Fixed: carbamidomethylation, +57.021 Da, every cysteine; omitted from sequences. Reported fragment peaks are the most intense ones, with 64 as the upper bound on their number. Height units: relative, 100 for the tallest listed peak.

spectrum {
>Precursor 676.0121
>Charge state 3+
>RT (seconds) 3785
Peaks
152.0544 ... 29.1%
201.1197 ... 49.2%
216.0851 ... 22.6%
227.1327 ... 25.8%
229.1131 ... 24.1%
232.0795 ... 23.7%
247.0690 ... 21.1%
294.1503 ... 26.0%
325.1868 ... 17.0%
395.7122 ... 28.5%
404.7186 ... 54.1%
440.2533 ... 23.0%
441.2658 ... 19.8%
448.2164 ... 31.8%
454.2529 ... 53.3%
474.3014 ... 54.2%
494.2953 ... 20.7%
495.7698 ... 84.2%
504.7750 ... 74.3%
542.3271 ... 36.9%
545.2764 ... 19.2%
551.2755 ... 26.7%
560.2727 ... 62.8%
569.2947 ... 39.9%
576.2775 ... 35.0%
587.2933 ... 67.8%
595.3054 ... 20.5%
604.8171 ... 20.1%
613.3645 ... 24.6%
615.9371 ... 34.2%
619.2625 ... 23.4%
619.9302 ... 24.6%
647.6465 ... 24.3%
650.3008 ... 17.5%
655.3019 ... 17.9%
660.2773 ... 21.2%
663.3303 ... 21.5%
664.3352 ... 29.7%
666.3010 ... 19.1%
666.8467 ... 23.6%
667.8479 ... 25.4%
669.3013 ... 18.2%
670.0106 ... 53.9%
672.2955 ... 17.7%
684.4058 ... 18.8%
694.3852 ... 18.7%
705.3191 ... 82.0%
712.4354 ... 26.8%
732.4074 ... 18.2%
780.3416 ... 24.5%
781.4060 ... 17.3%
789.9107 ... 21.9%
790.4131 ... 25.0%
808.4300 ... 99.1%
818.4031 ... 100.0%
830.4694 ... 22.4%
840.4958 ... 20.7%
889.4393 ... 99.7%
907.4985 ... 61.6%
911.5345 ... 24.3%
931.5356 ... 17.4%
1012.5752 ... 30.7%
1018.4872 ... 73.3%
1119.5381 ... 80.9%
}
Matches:
* ALHTLGTNVTEALEQWDK - 99%
Monoisotopic mass: 2025.0167 Da | Precursor error: -1.1 ppm | Matched intensity: 52%
Annotated peaks: 395.7122 [b8-H2O^2], 404.7186 [b8^2], 448.2164 [y3], 454.2529 [b9^2], 495.7698 [b10-H2O^2], 504.7750 [b10^2], 560.2727 [y9^2], 569.2947 [b11^2], 576.2775 [y4], 604.8171 [b12^2], 670.0106 [p-H2O^3], 694.3852 [b7], 705.3191 [y5], 789.9107 [b15^2], 790.4131 [b8-H2O], 808.4300 [b8], 818.4031 [y6], 889.4393 [y7], 907.4985 [b9], 1018.4872 [y8], 1119.5381 [y9]

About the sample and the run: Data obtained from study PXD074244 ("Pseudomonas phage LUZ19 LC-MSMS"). The sample was sourced from Pseudomonas phage LUZ19. SDT buffer lysis (SDS, DTT, 95°C), FASP trypsin digestion; nanoLC on Acclaim PepMap C18 (100 min gradient) with Impact II QTOF, CaptiveSpray nanoBooster, data-dependent CID MS/MS. Enzyme used for proteolysis: trypsin. The experiment used impact II as its mass spectrometer.